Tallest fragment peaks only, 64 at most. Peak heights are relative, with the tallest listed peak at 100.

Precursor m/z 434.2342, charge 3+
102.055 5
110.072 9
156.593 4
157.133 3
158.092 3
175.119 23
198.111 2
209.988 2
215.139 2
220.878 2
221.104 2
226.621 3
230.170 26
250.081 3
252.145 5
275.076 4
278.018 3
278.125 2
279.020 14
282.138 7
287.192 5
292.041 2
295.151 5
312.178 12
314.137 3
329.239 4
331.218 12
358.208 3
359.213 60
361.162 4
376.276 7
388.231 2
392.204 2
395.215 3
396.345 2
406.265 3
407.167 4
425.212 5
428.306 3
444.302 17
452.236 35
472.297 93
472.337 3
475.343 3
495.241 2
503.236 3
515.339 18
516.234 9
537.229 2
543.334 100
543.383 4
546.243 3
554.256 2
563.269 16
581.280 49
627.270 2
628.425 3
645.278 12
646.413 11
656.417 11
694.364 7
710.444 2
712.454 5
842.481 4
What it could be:
1. [TMT6plex]-ELAIEGM[Oxidation]HR - 99%
Modifications: a TMT 6/10/11-plex tag on the N-terminus and oxidation on M7 | Mass error: -0.0 ppm | Intensity explained: 77% | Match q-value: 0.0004 | From protein: Leucine--tRNA ligase, cytoplasmic (LARS1, A0A8C0QPR1) | Position in protein: 837-845 | Organism: Canis lupus | Precursor neutral mass: 1299.681 Da | Order taken from the database: none
Annotation: {"175.119": "y1 +R", "312.178": "y2 +H", "156.593": "y2++", "516.234": "y4 +GM[Oxidation]", "645.278": "y5 +E", "359.213": "b1 +[TMT6plex]-E", "472.297": "b2 +L", "543.334": "b3 +A", "656.417": "b4 +I", "842.481": "b6 +EG", "158.092": "y1-NH3", "295.151": "y2-NH3", "395.215": "y3-CH4SO", "452.236": "y4-CH4SO", "581.280": "y5-CH4SO", "627.270": "y5-H2O", "314.137": "y5-H2O++", "694.364": "y6-CH4SO", "331.218": "a1", "444.302": "a2", "515.339": "a3", "628.425": "a4", "102.055": "E immonium", "110.072": "H immonium", "230.170": "intact tag"}

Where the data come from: The sample derives from Canis lupus familiaris. The peptides result from digestion with trypsin. Analysis was carried out on Orbitrap Fusion Lumos.